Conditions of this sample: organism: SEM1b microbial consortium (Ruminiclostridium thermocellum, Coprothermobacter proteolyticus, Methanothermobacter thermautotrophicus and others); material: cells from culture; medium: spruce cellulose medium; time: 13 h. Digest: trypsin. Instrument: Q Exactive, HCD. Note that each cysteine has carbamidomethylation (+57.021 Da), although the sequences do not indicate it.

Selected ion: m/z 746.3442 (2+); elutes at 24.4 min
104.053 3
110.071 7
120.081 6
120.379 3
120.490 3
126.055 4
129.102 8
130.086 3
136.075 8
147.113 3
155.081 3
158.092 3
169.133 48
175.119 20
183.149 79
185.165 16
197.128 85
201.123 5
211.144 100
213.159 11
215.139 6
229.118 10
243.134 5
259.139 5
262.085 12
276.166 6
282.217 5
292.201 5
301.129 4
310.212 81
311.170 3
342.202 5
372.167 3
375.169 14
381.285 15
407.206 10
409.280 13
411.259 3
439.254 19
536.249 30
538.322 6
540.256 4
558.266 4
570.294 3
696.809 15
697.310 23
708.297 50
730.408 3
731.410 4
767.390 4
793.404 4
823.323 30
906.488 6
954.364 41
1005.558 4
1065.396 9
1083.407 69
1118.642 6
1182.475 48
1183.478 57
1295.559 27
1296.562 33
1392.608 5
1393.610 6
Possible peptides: {"VPLVEMDGDEMTR": 0.99}
Modifications: none
Molecular formula: C61H102N16O23S2
Monoisotopic mass: 1490.6745 Da
Matched intensity: 88%
Cleavages seen: 11 of 12
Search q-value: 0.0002
From protein: Isocitrate dehydrogenase [NADP] (Cthe_0285, A3DC45)
Species: Acetivibrio thermocellus
Precursor neutral mass: 1490.674 Da
Assigned peaks:
  211.144 internal PL
  197.128 b2
  310.212 b3
  183.149 internal PL-CO
  1083.407 y9
  1183.478 y10 isotope
  708.297 y6
  169.133 a2
  1182.475 y10
  954.364 y8
  1296.562 y11 isotope
  536.249 y4
  823.323 y7
  1295.559 y11
  697.310 y12(2+) isotope
  175.119 y1
  439.254 internal PLVE
  185.165 internal LV-CO
  696.809 y12(2+)
  381.285 a4
  409.280 b4
  213.159 internal LV
  407.206 y3
  229.118 internal VE
  1065.396 y9-H2O
  1393.610 y12 isotope
  276.166 y2
  538.322 b5
  201.123 internal VE-CO
  292.201 b3-H2O
  259.139 y2-NH3
  282.217 a3
  1392.608 y12
  342.202 internal LVE
  570.294 internal PLVEM
  158.092 y1-NH3
  104.053 Imm-M
Probable second peptide in the scan: M(ox)NILVINTGSSSLK, 2+, precursor 746.91. Ions: y1 147.113, b2 262.085, b3 375.169, y8 793.404, y9 906.488, y10 1005.558, y11 1118.642